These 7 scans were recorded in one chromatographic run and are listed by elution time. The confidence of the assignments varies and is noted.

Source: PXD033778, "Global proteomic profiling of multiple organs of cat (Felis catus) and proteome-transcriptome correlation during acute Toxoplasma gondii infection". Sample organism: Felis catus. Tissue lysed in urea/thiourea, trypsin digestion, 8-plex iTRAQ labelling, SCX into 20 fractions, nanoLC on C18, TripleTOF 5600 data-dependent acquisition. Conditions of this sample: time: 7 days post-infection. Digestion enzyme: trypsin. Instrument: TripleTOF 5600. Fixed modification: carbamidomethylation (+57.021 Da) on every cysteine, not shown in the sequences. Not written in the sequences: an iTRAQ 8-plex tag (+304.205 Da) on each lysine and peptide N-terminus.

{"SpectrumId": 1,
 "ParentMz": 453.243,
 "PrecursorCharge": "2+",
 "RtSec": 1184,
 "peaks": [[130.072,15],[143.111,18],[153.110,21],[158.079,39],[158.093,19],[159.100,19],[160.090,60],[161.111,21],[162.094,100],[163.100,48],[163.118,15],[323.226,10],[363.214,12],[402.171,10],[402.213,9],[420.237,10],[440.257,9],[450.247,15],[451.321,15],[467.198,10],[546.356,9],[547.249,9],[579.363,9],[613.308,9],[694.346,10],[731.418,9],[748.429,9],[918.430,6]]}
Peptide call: unidentified

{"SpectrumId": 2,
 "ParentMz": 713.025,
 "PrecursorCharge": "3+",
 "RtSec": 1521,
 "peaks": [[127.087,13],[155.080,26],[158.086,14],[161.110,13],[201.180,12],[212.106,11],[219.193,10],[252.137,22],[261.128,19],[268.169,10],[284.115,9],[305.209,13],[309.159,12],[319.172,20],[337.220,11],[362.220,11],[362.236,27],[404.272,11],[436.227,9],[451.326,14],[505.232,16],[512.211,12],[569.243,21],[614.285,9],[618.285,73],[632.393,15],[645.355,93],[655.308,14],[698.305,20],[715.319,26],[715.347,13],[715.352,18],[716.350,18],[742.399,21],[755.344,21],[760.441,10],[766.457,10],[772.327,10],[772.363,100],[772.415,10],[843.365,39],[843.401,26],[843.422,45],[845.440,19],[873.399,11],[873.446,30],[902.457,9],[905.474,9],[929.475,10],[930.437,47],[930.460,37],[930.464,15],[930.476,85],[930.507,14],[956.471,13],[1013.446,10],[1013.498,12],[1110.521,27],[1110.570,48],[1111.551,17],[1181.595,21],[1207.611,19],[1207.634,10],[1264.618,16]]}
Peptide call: not identified

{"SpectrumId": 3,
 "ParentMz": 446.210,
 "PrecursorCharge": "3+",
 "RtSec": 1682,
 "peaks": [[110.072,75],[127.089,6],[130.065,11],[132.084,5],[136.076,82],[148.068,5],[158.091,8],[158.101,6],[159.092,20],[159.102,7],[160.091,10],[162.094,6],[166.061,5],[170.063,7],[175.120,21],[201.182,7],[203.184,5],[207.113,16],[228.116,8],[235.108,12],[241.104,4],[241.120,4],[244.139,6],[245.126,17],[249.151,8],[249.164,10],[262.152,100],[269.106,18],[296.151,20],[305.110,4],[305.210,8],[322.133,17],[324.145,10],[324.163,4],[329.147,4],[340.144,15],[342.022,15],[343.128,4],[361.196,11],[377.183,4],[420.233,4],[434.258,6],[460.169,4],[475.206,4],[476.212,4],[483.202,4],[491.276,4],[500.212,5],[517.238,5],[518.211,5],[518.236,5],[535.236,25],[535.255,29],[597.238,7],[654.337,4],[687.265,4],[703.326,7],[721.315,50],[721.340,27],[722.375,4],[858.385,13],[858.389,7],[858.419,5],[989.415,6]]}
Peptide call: none found

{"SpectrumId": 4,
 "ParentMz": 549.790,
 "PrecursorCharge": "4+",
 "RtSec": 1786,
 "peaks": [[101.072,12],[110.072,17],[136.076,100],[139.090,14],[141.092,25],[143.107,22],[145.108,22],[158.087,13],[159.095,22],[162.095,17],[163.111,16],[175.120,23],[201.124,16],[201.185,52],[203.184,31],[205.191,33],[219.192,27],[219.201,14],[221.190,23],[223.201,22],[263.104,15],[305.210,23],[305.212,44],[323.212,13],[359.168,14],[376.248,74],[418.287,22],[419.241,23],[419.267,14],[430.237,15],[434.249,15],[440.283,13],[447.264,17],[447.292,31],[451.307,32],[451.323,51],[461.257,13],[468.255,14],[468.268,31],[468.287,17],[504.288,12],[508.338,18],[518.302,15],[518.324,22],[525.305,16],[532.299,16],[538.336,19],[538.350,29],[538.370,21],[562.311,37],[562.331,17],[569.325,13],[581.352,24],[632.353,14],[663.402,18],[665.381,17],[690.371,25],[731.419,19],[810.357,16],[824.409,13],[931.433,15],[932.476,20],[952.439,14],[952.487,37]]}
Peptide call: AADQFDIYSSQQSK - tentative
Peak identities: 136.076 imm. Y, 305.212 intact tag, 376.248 b1, 447.292 b2, 451.323 y1, 538.350 y2, 562.311 b3, 690.371 b4

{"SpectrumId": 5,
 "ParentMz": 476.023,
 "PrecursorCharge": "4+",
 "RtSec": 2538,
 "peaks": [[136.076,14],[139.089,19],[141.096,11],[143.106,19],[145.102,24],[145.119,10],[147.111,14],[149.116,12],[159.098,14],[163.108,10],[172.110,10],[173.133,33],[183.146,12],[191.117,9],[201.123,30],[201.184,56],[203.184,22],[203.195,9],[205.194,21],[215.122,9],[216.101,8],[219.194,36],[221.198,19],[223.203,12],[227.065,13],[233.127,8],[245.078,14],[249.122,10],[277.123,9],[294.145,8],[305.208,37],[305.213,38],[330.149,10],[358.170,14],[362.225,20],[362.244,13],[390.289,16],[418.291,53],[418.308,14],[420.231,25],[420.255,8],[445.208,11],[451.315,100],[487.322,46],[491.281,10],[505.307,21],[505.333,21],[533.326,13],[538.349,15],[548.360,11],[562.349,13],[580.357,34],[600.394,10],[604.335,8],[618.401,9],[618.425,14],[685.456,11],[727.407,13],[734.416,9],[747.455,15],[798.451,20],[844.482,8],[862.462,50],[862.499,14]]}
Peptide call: ISLEDIQAFEK - confident
Species: Felis catus
Peak identities: 305.213 intact tag, 418.291 b1, 451.315 y1, 487.322 b2-H2O, 505.333 b2, 562.349 y2-H2O, 580.357 y2, 600.394 b3-H2O, 618.401 b3, 747.455 b4, 798.451 y4, 844.482 b5-H2O, 862.499 b5

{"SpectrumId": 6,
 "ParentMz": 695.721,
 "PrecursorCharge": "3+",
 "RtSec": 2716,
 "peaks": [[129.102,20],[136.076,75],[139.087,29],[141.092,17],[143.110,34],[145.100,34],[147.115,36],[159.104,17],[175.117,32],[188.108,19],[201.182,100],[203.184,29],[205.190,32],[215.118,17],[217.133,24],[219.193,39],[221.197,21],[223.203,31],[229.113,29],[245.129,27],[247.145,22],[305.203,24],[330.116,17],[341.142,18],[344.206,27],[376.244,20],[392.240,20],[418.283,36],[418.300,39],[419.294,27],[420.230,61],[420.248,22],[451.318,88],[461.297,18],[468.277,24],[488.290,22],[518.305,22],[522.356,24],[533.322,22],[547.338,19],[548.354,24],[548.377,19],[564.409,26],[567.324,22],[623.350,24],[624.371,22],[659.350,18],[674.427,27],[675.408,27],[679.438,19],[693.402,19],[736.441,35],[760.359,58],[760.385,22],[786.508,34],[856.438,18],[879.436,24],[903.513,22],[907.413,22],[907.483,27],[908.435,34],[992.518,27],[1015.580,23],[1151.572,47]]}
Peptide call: unidentified

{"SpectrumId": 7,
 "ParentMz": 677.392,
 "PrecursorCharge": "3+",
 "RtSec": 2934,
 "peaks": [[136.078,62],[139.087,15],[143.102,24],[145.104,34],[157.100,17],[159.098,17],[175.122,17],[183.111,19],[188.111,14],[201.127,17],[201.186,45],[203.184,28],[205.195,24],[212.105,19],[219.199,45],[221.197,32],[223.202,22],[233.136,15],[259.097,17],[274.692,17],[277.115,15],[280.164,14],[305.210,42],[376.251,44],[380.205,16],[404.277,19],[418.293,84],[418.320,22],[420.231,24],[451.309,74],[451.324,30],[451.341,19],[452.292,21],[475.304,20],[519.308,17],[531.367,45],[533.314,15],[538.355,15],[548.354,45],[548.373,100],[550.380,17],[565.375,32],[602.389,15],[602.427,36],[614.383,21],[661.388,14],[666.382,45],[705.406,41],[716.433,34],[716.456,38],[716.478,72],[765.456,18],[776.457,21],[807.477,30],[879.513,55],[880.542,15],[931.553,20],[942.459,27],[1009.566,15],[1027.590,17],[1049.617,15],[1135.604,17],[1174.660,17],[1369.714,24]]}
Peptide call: LLANYFEVDIPK - leaning
Peak identities: 136.078 imm. Y, 274.692 y2++, 305.210 intact tag, 418.293 b1, 451.324 y1, 548.373 y2, 602.427 b3, 716.456 b4, 879.513 b5, 1009.566 b6-NH3, 1369.714 b9